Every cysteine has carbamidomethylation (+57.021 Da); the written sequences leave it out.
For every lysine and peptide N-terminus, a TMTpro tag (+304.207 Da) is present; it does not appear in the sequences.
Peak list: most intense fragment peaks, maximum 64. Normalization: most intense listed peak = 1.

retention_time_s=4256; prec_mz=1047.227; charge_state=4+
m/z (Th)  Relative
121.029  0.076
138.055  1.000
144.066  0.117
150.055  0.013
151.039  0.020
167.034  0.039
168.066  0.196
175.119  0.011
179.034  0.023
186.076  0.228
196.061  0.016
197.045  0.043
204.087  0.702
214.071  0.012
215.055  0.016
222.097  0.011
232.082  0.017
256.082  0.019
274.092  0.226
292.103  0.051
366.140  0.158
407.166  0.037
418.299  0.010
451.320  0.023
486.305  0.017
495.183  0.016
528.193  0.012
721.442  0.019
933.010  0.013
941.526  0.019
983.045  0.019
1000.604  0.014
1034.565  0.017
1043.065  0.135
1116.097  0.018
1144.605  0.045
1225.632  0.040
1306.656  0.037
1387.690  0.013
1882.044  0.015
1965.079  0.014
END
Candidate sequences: none found
Precursor neutral mass: 4184.879 Da

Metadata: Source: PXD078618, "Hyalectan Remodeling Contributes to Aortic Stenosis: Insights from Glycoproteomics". Sample origin: Homo sapiens. Conditions of this sample: material: aortic valve leaflet; extract: guanidine HCl extract, glycopeptide enriched (HILIC-Z); multiplexed groups: control valve, noncalcified and calcified regions of diseased valve, pooled reference. The proteins were cleaved with trypsin. Which instrument and fragmentation? Orbitrap Ascend and HCD.